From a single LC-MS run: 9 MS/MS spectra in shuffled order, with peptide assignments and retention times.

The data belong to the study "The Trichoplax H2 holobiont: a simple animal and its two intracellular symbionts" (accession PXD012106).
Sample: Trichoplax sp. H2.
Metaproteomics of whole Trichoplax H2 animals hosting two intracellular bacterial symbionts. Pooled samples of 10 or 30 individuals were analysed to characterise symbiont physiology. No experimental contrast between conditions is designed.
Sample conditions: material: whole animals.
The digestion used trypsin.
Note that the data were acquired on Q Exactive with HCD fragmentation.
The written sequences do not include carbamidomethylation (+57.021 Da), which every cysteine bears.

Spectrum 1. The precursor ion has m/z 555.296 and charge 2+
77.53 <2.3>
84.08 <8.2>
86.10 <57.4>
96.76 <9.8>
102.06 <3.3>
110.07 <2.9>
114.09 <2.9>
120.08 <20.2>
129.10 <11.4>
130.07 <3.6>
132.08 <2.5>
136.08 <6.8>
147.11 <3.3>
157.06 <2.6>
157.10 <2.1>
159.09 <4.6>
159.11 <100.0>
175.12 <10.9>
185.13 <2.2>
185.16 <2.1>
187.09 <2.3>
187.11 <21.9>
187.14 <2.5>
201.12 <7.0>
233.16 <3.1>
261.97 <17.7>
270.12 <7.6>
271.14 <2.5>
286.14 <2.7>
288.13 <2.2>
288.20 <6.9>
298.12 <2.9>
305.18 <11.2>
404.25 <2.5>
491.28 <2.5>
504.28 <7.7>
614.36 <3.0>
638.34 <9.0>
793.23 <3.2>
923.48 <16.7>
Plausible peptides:
#1 SVGDIFSVTGK - 99%
Fragment assignments: 147.11 [y1+], 305.18 [y3+], 404.25 [y4+], 491.28 [y5+], 638.34 [y6+], 923.48 [y9+], 187.11 [b2+], 129.10 [y1-H2O+], 159.11 [a2+], 157.10 [int(VG)], 201.12 [int(VT)], 286.14 [int(GDI)], 84.08 [imm K-NH3], 86.10 [imm L/I], 120.08 [imm F]
Retention time: 197.3 min

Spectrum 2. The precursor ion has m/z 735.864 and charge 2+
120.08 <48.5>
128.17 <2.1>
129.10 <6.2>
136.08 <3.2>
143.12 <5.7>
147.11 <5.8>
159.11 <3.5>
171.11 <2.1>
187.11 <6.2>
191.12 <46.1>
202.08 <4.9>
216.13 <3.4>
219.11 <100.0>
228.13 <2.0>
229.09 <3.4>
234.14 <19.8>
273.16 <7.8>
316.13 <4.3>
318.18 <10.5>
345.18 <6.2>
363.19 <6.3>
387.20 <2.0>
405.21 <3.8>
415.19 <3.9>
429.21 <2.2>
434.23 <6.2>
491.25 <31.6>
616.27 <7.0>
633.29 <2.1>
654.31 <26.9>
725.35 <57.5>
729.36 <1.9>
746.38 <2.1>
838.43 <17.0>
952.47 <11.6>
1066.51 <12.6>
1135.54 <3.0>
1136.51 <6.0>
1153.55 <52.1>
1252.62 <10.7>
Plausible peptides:
#1 FAVSNNIAYGAESK - 99%
Fragment assignments: 147.11 [y1+], 234.14 [y2+], 363.19 [y3+], 434.23 [y4+], 491.25 [y5+], 654.31 [y6+], 725.35 [y7+], 838.43 [y8+], 952.47 [y9+], 1066.51 [y10+], 1153.55 [y11+], 1252.62 [y12+], 219.11 [b2+], 318.18 [b3+], 405.21 [b4+], 633.29 [b6+], 746.38 [b7+], 129.10 [y1-H2O+], 216.13 [y2-H2O+], 345.18 [y3-H2O+], 1135.54 [y11-H2O+], 1136.51 [y11-NH3+], 387.20 [b4-H2O+], 616.27 [b6-NH3+], 729.36 [b7-NH3+], 191.12 [a2+], 143.12 [int(AV-CO)], 159.11 [int(VS-CO)], 171.11 [int(AV)], 187.11 [int(VS)], 202.08 [int(SN)], 228.13 [int(NI)], 229.09 [int(NN)], 316.13 [int(SNN)], 415.19 [int(VSNN)], 429.21 [int(SNNI)], 120.08 [imm F], 136.08 [imm Y]
Retention time: 147.6 min

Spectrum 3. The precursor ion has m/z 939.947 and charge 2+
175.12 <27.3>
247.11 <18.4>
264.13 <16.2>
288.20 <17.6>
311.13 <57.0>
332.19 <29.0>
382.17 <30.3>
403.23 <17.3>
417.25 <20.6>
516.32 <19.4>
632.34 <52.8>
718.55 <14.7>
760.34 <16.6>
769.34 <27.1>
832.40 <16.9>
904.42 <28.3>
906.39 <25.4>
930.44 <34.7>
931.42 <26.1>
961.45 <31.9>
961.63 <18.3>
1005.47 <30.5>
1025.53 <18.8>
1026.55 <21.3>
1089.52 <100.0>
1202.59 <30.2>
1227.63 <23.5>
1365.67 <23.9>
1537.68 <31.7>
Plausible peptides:
#1 APSGNSYIQEAESQEIR - 99%
Fragment assignments: 175.12 [y1+], 288.20 [y2+], 417.25 [y3+], 632.34 [y5+], 832.40 [y7+], 961.45 [y8+], 1089.52 [y9+], 1202.59 [y10+], 1365.67 [y11+], 904.42 [y16++], 931.42 [parent-NH3++]
Retention time: 167.3 min

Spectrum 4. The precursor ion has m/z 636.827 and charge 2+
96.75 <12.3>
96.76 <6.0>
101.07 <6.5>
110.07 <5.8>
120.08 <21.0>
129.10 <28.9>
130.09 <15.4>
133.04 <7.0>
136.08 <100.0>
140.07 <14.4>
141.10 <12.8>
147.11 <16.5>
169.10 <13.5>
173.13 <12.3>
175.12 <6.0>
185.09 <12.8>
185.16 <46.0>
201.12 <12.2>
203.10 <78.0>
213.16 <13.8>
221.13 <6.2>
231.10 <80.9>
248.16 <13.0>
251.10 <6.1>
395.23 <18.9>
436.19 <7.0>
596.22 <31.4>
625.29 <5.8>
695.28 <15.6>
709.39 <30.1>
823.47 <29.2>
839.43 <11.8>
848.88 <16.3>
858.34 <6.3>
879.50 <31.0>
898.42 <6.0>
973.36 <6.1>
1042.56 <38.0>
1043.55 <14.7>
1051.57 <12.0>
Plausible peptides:
#1 TEYGLASGVFTK - 99%
Fragment assignments: 147.11 [y1+], 248.16 [y2+], 395.23 [y3+], 709.39 [y7+], 879.50 [y9+], 1042.56 [y10+], 231.10 [b2+], 129.10 [y1-H2O+], 130.09 [y1-NH3+], 203.10 [a2+], 120.08 [imm F], 136.08 [imm Y]
Further peaks fit a co-eluting peptide: LVERPLDIDYVCCEK (3+), giving 213.16 [b2+], 436.19 [y3+], 596.22 [y4+], 695.28 [y5+], 823.47 [b7+]
Retention time: 182.0 min

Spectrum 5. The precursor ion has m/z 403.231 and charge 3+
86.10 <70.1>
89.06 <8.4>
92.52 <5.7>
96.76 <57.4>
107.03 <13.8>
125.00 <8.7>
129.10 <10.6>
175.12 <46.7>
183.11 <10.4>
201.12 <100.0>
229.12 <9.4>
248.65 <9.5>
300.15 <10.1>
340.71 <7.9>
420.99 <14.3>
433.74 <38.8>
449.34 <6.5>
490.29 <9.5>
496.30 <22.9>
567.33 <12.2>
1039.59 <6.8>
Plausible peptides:
#1 DLLGELAHAIR - 99%
Fragment assignments: 175.12 [y1+], 496.30 [y4+], 248.65 [y4++], 567.33 [y5+], 340.71 [y6++], 433.74 [y8++], 490.29 [y9++], 229.12 [b2+], 201.12 [a2+], 300.15 [int(LGE)], 86.10 [imm L/I]
Retention time: 383.8 min

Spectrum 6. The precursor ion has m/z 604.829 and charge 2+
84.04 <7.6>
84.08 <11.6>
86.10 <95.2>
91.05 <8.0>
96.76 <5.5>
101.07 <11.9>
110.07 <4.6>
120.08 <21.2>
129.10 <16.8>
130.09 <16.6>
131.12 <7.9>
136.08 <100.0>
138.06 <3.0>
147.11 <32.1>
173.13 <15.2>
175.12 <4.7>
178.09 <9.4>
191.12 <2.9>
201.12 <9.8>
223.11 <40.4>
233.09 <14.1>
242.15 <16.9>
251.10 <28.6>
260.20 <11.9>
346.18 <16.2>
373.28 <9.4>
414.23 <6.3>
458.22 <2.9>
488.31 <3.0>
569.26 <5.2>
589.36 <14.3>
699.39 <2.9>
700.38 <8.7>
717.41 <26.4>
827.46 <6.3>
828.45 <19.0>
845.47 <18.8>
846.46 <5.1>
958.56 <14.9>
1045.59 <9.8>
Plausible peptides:
#1 YSLQQTDLIK - 99%
Fragment assignments: 147.11 [y1+], 260.20 [y2+], 373.28 [y3+], 488.31 [y4+], 589.36 [y5+], 717.41 [y6+], 845.47 [y7+], 958.56 [y8+], 1045.59 [y9+], 251.10 [b2+], 129.10 [y1-H2O+], 130.09 [y1-NH3+], 700.38 [y6-NH3+], 827.46 [y7-H2O+], 828.45 [y7-NH3+], 414.23 [y7-H2O++], 233.09 [b2-H2O+], 346.18 [b3-H2O+], 223.11 [a2+], 173.13 [int(SL-CO)], 201.12 [int(SL)], 242.15 [int(LQ)], 458.22 [int(QTDL)], 84.04 [imm Q-NH3], 84.08 [imm K-NH3], 86.10 [imm L/I], 101.07 [imm Q], 136.08 [imm Y]
Retention time: 164.2 min

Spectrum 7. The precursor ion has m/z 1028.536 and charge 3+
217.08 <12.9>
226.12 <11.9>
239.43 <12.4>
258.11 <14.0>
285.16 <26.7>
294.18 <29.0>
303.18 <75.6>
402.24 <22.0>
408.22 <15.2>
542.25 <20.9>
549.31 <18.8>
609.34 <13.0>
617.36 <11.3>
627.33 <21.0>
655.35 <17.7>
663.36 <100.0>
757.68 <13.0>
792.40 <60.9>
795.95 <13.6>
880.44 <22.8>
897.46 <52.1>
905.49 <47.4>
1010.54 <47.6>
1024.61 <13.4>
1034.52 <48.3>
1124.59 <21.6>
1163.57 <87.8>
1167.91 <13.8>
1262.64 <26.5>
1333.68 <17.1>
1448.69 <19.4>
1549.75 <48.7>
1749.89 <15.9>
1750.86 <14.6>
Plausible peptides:
#1 NAVQELELLNPLTVTDAVEEIENFVQR - 99%
Fragment assignments: 303.18 [y2+], 402.24 [y3+], 549.31 [y4+], 663.36 [y5+], 792.40 [y6+], 905.49 [y7+], 1034.52 [y8+], 1163.57 [y9+], 1262.64 [y10+], 1333.68 [y11+], 1448.69 [y12+], 1549.75 [y13+], 1749.89 [y15+], 285.16 [b3+], 542.25 [b5+], 655.35 [b6+], 897.46 [b8+], 1010.54 [b9+], 1124.59 [b10+], 880.44 [b8-NH3+], 217.08 [int(TD)], 258.11 [int(QE)], 627.33 [int(PLTVTD)]
Retention time: 434.7 min

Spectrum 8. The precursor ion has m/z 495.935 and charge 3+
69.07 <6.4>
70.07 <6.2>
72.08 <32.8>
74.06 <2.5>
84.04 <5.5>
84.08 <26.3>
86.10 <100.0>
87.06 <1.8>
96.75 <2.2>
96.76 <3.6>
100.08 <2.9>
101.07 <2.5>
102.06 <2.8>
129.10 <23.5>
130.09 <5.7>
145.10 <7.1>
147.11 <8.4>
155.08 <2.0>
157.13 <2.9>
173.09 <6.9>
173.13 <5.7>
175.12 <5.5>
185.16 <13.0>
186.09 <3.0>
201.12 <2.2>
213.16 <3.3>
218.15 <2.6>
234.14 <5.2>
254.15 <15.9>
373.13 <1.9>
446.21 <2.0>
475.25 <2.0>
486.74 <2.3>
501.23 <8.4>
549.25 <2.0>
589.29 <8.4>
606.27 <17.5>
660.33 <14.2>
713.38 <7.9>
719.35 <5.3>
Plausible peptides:
#1 IVKGDEAIANEQAK - 99%
Fragment assignments: 147.11 [y1+], 74.06 [y1++], 218.15 [y2+], 475.25 [y4+], 589.29 [y5+], 660.33 [y6+], 213.16 [b2+], 713.38 [b7+], 129.10 [y1-H2O+], 130.09 [y1-NH3+], 201.12 [y2-NH3+], 185.16 [a2+], 186.09 [int(AN)], 373.13 [int(GDEA)], 72.08 [imm V], 84.04 [imm E-H2O], 84.08 [imm K-NH3], 86.10 [imm L/I], 87.06 [imm N], 101.07 [imm Q], 102.06 [imm E]
Retention time: 54.6 min

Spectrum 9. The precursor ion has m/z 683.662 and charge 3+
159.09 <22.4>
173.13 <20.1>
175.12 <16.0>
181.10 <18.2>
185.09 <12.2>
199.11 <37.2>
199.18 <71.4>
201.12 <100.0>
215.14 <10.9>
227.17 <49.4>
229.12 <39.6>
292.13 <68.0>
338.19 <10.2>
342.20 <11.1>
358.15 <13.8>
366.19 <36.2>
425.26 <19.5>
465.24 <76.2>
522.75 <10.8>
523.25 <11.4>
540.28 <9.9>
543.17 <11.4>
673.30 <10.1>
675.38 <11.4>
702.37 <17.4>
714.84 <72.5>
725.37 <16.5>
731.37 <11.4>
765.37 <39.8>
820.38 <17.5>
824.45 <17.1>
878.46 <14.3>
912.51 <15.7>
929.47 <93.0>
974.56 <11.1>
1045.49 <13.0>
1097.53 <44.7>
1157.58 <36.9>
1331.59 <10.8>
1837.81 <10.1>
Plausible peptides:
#1 DLYQTPSFGDTVNADHIR - 99%
Fragment assignments: 175.12 [y1+], 425.26 [y3+], 540.28 [y4+], 725.37 [y6+], 824.45 [y7+], 1097.53 [y10+], 714.84 [y13++], 765.37 [y14++], 229.12 [b2+], 820.38 [y15-H2O++], 201.12 [a2+], 292.13 [int(SFG)]
Retention time: 212.8 min